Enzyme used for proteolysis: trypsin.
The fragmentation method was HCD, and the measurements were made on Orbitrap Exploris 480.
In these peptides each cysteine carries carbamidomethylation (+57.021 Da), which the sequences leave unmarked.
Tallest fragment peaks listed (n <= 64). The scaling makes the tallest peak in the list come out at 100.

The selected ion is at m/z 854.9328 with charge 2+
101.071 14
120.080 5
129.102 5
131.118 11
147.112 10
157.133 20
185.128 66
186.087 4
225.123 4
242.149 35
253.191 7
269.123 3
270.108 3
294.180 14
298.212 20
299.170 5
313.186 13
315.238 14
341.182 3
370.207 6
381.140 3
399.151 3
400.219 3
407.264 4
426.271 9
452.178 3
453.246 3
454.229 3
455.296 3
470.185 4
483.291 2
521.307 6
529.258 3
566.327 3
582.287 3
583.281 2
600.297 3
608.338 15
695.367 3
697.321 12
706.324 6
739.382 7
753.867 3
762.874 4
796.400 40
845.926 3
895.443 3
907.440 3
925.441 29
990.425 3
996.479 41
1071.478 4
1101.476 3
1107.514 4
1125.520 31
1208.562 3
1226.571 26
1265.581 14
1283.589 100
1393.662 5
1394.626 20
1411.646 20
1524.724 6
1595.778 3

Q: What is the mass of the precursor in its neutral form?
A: Applying (m/z − 1.00728) × 2 yields 1707.851 Da.

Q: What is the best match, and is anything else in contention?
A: IALQGTEAEGMSNLFK - confident, 99%

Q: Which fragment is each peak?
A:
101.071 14 Q immonium
120.080 5 F immonium
129.102 5 y1-H2O
131.118 11 none
147.112 10 y1
157.133 20 a2
185.128 66 b2
186.087 4 internal-QG
225.123 4 none
242.149 35 internal-LQ
253.191 7 none
269.123 3 none
270.108 3 none
294.180 14 y2
298.212 20 b3
299.170 5 internal-LQG
313.186 13 internal-ALQ
315.238 14 none
341.182 3 none
370.207 6 internal-ALQG
381.140 3 none
399.151 3 none
400.219 3 internal-LQGT
407.264 4 y3
426.271 9 b4
452.178 3 none
453.246 3 none
454.229 3 none
455.296 3 a5
470.185 4 none
483.291 2 b5
521.307 6 y4
529.258 3 none
566.327 3 b6-H2O
582.287 3 none
583.281 2 none
600.297 3 none
608.338 15 y5
695.367 3 b7-H2O
697.321 12 y13-H2O^2+
706.324 6 y13^2+
739.382 7 y6
753.867 3 y14-H2O^2+
762.874 4 y14^2+
796.400 40 y7
845.926 3 p-H2O^2+
895.443 3 b9-H2O
907.440 3 y8-H2O
925.441 29 y8
990.425 3 none
996.479 41 y9
1071.478 4 none
1101.476 3 none
1107.514 4 y10-H2O
1125.520 31 y10
1208.562 3 y11-H2O
1226.571 26 y11
1265.581 14 y12-H2O
1283.589 100 y12
1393.662 5 none
1394.626 20 y13-NH3
1411.646 20 y13
1524.724 6 y14
1595.778 3 y15

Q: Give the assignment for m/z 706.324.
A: The peak at m/z 706.324 is assigned to y13^2+, which represents the last 13 residues (QGTEAEGMSNLFK), charge 2+.